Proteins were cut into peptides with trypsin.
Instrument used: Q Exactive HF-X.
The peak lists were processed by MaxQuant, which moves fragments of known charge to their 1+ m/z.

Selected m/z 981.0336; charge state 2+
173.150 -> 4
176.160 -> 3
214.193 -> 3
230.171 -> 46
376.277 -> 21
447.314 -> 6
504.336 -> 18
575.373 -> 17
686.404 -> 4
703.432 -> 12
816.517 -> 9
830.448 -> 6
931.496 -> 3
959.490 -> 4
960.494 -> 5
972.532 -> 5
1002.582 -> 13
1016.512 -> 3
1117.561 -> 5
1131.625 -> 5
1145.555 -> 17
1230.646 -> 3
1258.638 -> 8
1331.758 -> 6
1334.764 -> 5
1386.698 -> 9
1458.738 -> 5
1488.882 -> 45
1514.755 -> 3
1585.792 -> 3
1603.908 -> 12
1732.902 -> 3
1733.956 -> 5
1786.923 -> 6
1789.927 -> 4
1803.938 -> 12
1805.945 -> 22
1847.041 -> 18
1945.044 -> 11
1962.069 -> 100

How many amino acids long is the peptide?
The peptide is 14 residues long.

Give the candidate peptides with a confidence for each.
#1 DLEDK[TMT6plex]EGEIQAGAK[TMT6plex] [confident, 99%]

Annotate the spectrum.
ion	m/z
y_1	376.277
y_2	447.314
y_3	504.336
y_4	575.373
y_5	703.432
y_6	816.517
y_8	1002.582
y_9	1131.625
y_10	1488.882
y_11	1603.908
b_5	830.448
b_6	959.490
b_7	1016.512
b_8	1145.555
b_9	1258.638
b_10	1386.698
b_12	1514.755
b_13	1585.792
y_5-NH3	686.404
a_6	931.496
a_8	1117.561
a_9	1230.646
whole tag	230.171
b_6 isotope	960.494

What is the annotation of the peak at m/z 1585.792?
The ion observed at m/z 1585.792 is b_13. It represents the first 13 residues (DLEDKEGEIQAGA), charge 1+.

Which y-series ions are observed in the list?
y1, y2, y3, y4, y5, y6, y8, y9, y10 and y11.

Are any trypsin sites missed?
The chain stayed uncut after K5, which makes 1.

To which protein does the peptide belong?
Cytoplasmic dynein 1 intermediate chain 2 (DYNC1I2, Q13409), residues 251 to 264.